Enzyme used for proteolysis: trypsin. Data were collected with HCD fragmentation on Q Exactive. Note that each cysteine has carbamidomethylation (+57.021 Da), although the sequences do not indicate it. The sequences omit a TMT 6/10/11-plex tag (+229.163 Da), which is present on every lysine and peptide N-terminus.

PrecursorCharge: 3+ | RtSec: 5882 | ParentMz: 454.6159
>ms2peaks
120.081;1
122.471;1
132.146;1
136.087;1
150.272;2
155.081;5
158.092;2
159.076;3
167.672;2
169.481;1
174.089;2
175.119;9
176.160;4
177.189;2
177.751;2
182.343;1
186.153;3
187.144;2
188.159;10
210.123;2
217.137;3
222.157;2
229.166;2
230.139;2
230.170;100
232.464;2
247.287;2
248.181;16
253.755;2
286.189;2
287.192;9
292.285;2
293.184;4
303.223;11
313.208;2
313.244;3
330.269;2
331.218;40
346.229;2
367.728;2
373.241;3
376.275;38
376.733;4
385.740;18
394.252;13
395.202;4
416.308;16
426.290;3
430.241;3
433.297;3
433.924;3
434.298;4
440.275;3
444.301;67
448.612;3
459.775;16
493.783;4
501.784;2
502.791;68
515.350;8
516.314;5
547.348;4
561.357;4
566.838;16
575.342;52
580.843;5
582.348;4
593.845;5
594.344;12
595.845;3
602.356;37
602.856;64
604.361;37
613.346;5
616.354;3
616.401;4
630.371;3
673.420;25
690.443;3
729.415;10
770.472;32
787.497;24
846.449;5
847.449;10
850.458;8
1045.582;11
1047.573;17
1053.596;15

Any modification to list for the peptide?
No, none.

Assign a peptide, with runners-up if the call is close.
TIMPGTRK (firm)

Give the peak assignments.
155.08 = int(PG), 159.08 = int(GT), 230.17 = whole tag, 303.22 = a1, 331.22 = b1, 376.28 = y1, 385.74 = y5-NH3 2+, 394.25 = y5 2+, 416.31 = a2, 426.29 = b2-H2O, 444.30 = b2, 448.61 = parent-H2O 3+, 459.78 = y6 2+, 493.78 = b7 2+, 515.35 = y2-NH3, 516.31 = y7 2+, 547.35 = a3, 575.34 = b3, 616.40 = y3-NH3, 673.42 = y4-NH3, 690.44 = y4, 729.42 = b5, 770.47 = y5-NH3, 787.50 = y5